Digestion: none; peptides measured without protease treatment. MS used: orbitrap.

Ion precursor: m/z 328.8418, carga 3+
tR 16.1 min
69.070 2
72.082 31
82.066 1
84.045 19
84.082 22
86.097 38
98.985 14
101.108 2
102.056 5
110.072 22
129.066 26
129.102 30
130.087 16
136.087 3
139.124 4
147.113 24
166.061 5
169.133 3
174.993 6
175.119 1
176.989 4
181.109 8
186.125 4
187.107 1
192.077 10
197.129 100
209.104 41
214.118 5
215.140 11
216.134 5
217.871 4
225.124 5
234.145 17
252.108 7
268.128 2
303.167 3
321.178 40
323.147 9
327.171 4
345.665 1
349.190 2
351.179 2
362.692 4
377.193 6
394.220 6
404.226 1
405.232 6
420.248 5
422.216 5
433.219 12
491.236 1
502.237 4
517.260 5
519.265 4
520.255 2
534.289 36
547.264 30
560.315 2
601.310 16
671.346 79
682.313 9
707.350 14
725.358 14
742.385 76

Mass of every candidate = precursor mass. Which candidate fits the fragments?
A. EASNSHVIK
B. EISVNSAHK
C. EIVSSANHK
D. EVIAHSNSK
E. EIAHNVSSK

Candidate E. The number of matched b and y ions is 1 for A, 2 for B, 2 for C, 2 for D and 7 for E.

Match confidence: very high
Peak annotations:
  72.08 imm. V
  84.05 imm. E-H2O
  84.08 imm. K-NH3
  86.10 imm. L/I
  101.11 imm. K
  102.06 a1
  110.07 imm. H
  129.10 y1-H2O
  130.09 y1-NH3
  147.11 y1
  181.11 int(AH-CO)
  186.13 int(NV-CO)
  187.11 int(VS)
  209.10 int(AH)
  214.12 int(NV)
  215.14 a2
  216.13 y2-H2O
  225.12 b2-H2O
  234.15 y2
  252.11 int(HN)
  303.17 y3-H2O
  321.18 y3
  323.15 int(AHN)
  327.17 y6-H2O++
  351.18 int(HNV)
  362.69 y7-H2O++
  420.25 y4
  422.22 int(AHNV)
  433.22 b4-H2O
  517.26 y5-NH3
  534.29 y5
  547.26 b5-H2O
  671.35 y6
  725.36 y7-NH3
  742.39 y7